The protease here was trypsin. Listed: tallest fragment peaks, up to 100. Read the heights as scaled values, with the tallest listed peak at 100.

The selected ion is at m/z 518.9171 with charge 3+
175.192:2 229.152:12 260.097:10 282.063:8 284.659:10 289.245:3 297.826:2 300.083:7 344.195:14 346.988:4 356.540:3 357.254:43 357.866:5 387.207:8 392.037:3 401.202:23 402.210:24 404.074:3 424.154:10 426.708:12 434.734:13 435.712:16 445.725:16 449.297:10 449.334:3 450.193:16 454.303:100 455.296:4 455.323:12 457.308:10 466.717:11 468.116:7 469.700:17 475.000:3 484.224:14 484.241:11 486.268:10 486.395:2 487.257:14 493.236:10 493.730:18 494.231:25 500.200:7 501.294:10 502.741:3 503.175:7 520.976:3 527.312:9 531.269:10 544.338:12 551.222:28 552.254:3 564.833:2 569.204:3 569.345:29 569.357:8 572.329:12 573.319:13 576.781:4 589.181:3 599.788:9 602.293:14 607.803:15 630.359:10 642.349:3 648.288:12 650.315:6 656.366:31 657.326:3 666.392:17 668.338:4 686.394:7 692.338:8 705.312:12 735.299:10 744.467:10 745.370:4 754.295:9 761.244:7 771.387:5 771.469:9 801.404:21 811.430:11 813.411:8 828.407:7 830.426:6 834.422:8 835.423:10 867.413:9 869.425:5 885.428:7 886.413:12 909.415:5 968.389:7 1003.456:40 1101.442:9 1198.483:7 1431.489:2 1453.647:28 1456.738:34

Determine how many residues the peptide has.
The peptide is 14 residues long.

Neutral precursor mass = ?
Take the m/z, subtract 1.00728, multiply what remains by 3, and you get 1553.729 Da.

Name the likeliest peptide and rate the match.
RKFS[Phospho]AGGDSDPPLK (firm)

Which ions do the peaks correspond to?
357.254 [y3], 454.303 [y4], 656.366 [y6], 771.387 [y7], 828.407 [y8], 885.428 [y9], 450.193 [b8²⁺], 1101.442 [b10], 551.222 [b10²⁺], 1198.483 [b11], 867.413 [y9-H2O], 501.294 [b4-H3PO4], 572.329 [b5-H3PO4], 801.404 [b8-H3PO4], 401.202 [b8-H3PO4²⁺], 968.389 [b9-H2O], 1003.456 [b10-H3PO4]

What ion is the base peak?
That peak, m/z 454.303, is y4: the last 4 residues (PPLK), charge 1+.

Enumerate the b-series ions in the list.
b8, b10 and b11.

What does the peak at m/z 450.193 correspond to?
m/z 450.193 is assigned as b8²⁺, that is, the first 8 residues (RKFSAGGD), charge 2+.

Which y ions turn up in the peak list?
y3, y4, y6, y7, y8 and y9.